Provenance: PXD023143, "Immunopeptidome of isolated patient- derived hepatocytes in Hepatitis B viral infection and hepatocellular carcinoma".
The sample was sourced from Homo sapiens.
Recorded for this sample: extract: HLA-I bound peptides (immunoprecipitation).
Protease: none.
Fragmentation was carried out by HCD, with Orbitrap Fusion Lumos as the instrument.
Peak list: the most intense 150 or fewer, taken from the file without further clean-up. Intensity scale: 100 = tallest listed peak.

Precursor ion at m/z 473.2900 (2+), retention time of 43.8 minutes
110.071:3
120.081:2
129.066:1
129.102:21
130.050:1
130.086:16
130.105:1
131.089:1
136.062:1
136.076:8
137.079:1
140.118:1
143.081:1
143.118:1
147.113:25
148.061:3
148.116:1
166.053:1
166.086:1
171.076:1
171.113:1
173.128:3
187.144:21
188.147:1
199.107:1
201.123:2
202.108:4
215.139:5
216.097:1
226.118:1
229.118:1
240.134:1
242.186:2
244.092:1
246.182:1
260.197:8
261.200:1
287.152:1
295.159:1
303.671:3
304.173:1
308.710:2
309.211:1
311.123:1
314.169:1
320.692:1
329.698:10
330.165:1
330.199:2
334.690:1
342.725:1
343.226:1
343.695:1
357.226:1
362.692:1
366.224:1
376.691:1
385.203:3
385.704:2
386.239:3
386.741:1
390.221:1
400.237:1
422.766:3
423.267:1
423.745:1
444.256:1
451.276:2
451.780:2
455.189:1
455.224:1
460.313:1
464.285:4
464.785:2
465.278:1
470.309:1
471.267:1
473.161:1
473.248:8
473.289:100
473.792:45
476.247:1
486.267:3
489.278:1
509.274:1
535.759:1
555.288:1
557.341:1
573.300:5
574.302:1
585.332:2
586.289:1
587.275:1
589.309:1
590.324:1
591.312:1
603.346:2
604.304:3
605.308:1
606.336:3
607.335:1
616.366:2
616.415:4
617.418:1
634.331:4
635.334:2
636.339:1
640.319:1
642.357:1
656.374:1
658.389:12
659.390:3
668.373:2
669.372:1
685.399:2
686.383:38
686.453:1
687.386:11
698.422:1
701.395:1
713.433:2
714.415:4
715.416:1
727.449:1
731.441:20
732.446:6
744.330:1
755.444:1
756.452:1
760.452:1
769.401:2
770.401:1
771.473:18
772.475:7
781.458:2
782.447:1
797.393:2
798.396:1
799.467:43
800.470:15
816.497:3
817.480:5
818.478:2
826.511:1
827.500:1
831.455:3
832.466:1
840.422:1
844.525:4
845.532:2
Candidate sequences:
- TLDRSLLK	firm, 99%
Modifications: none; Molecular formula: C41H76N12O13; Matched intensity: 77%; Bonds covered: 7 of 7; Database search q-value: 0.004; From protein: Thiosulfate sulfurtransferase (TST, Q16762); Order not shown by the fragments: none
Fragment assignments: 147.113 = y(1), 260.197 = y(2), 460.313 = y(4), 616.415 = y(5), 308.710 = y(5)²⁺, 731.441 = y(6), 366.224 = y(6)²⁺, 844.525 = y(7), 422.766 = y(7)²⁺, 215.139 = b(2), 330.165 = b(3), 486.267 = b(4), 573.300 = b(5), 287.152 = b(5)²⁺, 686.383 = b(6), 343.695 = b(6)²⁺, 799.467 = b(7), 400.237 = b(7)²⁺, 129.102 = y(1)-H2O, 130.086 = y(1)-NH3, 242.186 = y(2)-H2O, 713.433 = y(6)-H2O, 714.415 = y(6)-NH3, 826.511 = y(7)-H2O, 827.500 = y(7)-NH3, 555.288 = b(5)-H2O, 668.373 = b(6)-H2O, 334.690 = b(6)-H2O²⁺, 781.458 = b(7)-H2O, 782.447 = b(7)-NH3, 187.144 = a(2), 658.389 = a(6), 771.473 = a(7), 464.285 = p-H2O²⁺, 473.289 = p²⁺, 173.128 = int SL-CO, 201.123 = int SL, 229.118 = int LD, 357.226 = int RSL, 470.309 = int RSLL, 130.105 = y(1)-H2O M+1, 131.089 = y(1)-NH3 M+1, 148.116 = y(1) M+1, 188.147 = a(2) M+1, 261.200 = y(2) M+1, 309.211 = y(5)²⁺ M+1, 423.267 = y(7)²⁺ M+1, 464.785 = p-H2O²⁺ M+1, 473.792 = p²⁺ M+1, 574.302 = b(5) M+1, 617.418 = y(5) M+1, 659.390 = a(6) M+1, 669.372 = b(6)-H2O M+1, 687.386 = b(6) M+1, 715.416 = y(6)-NH3 M+1, 732.446 = y(6) M+1, 772.475 = a(7) M+1, 800.470 = b(7) M+1, 845.532 = y(7) M+1